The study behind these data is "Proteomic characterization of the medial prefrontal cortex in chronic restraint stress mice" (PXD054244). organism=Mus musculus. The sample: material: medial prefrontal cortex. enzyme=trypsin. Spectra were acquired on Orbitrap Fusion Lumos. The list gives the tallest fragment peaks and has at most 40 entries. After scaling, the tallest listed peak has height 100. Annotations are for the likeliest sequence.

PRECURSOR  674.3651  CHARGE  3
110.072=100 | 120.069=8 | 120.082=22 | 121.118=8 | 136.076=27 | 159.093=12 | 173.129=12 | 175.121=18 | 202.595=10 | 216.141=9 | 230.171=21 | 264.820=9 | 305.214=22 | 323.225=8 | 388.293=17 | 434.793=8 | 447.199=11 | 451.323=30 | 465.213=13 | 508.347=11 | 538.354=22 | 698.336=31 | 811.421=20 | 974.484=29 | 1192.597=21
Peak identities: y1+ +K(tmtpro) (451.32) | y2+ +S (538.35) | b3+ +(tmtpro)-YDD (698.34) | b4+ +L (811.42) | b5+ +Y (974.48) | imm. H (110.07) | imm. Y (136.08) | whole tag (305.21)
What it could be:
  (tmtpro)-YDDLYHC(cam)LVSK(tmtpro): 98%
Modified residues: a TMTpro tag on the N-terminus, carbamidomethylation on C7 and a TMTpro tag on K11; Monoisotopic mass: 2020.0585 Da; Precursor error: +7.4 ppm; Share of listed intensity explained: 56%; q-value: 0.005; Source protein: Vacuolar protein sorting 13D (Vps13d, B1ART2); Location: 4306-4316; Organism: Mus musculus; Observed mass: 2020.073 Da; Stretches of unproven order: Y1-D3, H6-V9